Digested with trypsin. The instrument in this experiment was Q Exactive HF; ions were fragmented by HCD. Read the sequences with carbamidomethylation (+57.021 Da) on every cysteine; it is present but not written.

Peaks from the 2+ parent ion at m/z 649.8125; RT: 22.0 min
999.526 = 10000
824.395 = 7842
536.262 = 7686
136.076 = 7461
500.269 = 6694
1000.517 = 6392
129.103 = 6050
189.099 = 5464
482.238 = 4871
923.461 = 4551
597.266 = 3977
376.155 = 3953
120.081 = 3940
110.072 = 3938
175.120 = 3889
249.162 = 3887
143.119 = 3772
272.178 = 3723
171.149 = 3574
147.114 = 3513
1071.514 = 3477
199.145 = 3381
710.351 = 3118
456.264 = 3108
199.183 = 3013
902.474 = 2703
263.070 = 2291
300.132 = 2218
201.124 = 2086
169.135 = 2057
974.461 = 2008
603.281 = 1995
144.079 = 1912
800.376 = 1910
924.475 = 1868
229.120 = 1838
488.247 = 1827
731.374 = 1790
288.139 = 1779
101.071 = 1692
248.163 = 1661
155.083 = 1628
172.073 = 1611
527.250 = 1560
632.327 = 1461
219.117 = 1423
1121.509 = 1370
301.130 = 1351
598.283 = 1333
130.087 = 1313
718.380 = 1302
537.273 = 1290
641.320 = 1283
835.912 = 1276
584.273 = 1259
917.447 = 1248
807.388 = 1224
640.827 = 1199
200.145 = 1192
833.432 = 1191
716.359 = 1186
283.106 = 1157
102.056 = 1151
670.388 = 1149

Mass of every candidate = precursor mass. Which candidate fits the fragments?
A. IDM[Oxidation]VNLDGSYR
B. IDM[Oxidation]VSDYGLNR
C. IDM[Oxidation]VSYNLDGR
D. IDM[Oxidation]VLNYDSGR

Best fit: A
The number of matched b and y ions is 8 for A, 5 for B, 5 for C and 6 for D.

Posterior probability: 99%
Fragment assignments:
175.12  y1+
482.24  y4+
597.27  y5+
710.35  y6+
824.40  y7+
923.46  y8+
229.12  b2+
376.16  b3+
201.12  a2+
136.08  immonium Y